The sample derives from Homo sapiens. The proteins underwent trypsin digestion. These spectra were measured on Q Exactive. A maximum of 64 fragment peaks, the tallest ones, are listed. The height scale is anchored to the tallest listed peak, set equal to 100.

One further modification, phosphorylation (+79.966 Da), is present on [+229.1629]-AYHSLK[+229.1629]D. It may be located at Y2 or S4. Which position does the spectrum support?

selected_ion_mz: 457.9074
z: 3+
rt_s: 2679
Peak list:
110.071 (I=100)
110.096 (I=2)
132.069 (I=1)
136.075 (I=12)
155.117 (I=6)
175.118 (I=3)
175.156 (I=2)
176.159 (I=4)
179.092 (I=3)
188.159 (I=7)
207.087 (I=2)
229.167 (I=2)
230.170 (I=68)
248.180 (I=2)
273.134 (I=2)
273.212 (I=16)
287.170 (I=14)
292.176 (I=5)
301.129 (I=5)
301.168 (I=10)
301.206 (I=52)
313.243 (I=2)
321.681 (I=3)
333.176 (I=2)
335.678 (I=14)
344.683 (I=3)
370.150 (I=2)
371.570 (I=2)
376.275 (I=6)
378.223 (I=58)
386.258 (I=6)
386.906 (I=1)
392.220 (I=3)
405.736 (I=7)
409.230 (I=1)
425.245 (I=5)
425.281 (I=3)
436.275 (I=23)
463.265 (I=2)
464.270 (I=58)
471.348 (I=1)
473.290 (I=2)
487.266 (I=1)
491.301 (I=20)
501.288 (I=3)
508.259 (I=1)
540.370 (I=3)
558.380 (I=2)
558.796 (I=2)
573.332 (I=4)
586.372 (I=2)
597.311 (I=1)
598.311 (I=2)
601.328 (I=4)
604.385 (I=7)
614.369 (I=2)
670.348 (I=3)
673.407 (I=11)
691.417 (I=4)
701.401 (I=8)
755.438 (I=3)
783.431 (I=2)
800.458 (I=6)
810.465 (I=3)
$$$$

[+229.1629]-AYHS[+79.9663]LK[+229.1629]D, with S4 as the site. When tested against b3++ at 301.168, b2 at 464.270 and b3 at 601.328, the placement at S4 holds and the placement at Y2 does not.

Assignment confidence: high
Fragment matches: 491.301 y2; 604.385 y3; 301.206 b1; 464.270 b2; 601.328 b3; 301.168 b3++; 473.290 y2-H2O; 586.372 y3-H2O; 673.407 y4-H3PO4; 810.465 y5-H3PO4; 405.736 y5-H3PO4++; 487.266 y6-H3PO4++; 670.348 b4-H3PO4; 335.678 b4-H3PO4++; 783.431 b5-H3PO4; 392.220 b5-H3PO4++; 273.212 a1; 436.275 a2; 573.332 a3; 425.245 prec-H3PO4+++; 273.134 internal YH-CO; 301.129 internal YH; 471.348 internal LK[+229.1629]; 110.071 imm(H); 136.075 imm(Y); 230.170 cleaved tag